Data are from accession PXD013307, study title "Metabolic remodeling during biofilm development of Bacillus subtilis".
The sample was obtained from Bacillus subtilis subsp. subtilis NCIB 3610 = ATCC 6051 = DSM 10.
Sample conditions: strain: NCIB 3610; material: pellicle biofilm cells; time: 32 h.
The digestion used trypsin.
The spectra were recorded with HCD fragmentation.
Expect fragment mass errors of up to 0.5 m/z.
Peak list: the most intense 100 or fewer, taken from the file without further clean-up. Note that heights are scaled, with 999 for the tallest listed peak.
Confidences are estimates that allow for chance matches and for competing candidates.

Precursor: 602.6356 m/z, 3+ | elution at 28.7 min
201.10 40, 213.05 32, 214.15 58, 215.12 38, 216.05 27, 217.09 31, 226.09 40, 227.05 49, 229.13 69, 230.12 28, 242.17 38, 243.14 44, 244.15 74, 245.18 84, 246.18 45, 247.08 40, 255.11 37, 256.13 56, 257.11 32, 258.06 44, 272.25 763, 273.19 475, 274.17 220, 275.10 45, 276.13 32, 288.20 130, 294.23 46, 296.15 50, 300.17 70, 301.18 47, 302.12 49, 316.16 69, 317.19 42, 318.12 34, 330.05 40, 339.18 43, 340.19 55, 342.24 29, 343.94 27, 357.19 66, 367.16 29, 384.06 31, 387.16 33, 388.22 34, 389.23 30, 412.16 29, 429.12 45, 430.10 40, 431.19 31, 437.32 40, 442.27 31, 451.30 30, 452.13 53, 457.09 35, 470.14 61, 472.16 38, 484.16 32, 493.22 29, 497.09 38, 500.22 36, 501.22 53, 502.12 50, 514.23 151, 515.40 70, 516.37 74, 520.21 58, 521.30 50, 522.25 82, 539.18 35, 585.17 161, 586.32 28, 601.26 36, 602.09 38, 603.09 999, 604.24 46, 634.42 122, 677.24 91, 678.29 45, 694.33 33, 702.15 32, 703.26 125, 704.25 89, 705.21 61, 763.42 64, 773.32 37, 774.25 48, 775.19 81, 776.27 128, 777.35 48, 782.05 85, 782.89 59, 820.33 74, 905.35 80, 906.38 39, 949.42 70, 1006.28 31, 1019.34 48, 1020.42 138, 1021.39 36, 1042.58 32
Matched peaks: 288.20 y2, 514.23 y4, 677.24 y5, 776.27 y6, 905.35 y7, 1042.58 y8, 634.42 y10++, 703.26 y11++, 782.05 y13++, 244.15 b3, 539.18 b6, 515.40 y4 iso1, 678.29 y5 iso1, 777.35 y6 iso1, 906.38 y7 iso1
Best candidate: SGVSAHPQHEVYPEIR [99%]
Modified residues: none; Precursor mass error: -0.4 ppm; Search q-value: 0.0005; Peptide ends: one end was not made by the enzyme; Residues whose order the peaks leave open: S1-V3, S4-A5, P7-Q8, P13-E14, I15-R16